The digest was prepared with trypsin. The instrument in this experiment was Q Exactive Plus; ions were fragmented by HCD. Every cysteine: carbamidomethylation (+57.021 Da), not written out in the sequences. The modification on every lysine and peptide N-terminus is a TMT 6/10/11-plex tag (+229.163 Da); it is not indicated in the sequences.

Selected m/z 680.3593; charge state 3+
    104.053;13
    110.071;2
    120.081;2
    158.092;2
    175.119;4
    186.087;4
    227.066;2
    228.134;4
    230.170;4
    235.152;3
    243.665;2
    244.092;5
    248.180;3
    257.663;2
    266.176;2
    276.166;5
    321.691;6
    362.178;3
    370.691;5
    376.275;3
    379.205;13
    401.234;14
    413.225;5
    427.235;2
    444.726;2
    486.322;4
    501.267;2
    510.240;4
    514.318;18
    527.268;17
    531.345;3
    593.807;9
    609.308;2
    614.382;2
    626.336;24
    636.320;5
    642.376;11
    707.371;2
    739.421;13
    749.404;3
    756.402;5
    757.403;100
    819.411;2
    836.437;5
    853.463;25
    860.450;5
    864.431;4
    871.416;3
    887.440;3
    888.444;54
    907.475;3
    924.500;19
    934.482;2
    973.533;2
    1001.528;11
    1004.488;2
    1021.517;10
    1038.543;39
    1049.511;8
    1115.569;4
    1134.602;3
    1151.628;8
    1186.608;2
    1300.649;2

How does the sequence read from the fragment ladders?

Precursor neutral mass is 2038.056 Da (m/z 680.3593, charge state 3+).

y series, read from the C-terminus, beginning at water plus a proton (19.018):
y1 175.119: +156.101 = R
y2 276.166: +101.047 = T
y3 413.225: +137.059 = H
y4 527.268: +114.043 = N
y5 626.336: +99.068 = V
y6 739.421: +113.085 = L/I
y7 853.463: +114.042 = N
y8 924.500: +71.037 = A
y9 1038.543: +114.043 = N
y10 1151.628: +113.085 = L/I
Going from the last y ion to the whole peptide (MH+): 887.44 = an unassigned stretch

b series, N-terminal residue first, counted from a proton (1.007):
b2 401.234: +400.227 = perhaps G + N, after taking off the terminal +229.16 (order unknown)
b3 514.318: +113.084 = L/I
b4 642.376: +128.058 = Q
b5 757.403: +115.027 = D
b6 888.444: +131.041 = M
b7 1001.528: +113.084 = L/I
b8 1115.569: +114.041 = N
b9 1186.608: +71.039 = A
b10 1300.649: +114.041 = N

Partial sequence: <gap 400.227>LQDMLNANLVNHTR. I and L are not distinguished.

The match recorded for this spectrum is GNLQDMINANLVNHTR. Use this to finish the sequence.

The gap of 400.227 is [TMT6plex]-GN, calculated 400.227.
The whole peptide comes to 2038.058 Da, against 2038.056 measured.

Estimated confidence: confident, 99%
Peak assignments: 104.053: Imm-M; 110.071: Imm-H; 158.092: y1-NH3; 175.119: y1; 186.087: internal-NA; 228.134: internal-NL; 230.170: whole tag; 244.092: internal-QD; 276.166: y2; 401.234: b2; 413.225: y3; 427.235: y7++; 486.322: a3; 510.240: y4-NH3; 514.318: b3; 527.268: y4; 609.308: y5-NH3; 614.382: a4; 626.336: y5; 642.376: b4; 739.421: y6; 757.403: b5; 836.437: y7-NH3; 853.463: y7; 860.450: a6; 871.416: b6-NH3; 888.444: b6; 907.475: y8-NH3; 924.500: y8; 973.533: a7; 1001.528: b7; 1021.517: y9-NH3; 1038.543: y9; 1115.569: b8; 1134.602: y10-NH3; 1151.628: y10; 1186.608: b9; 1300.649: b10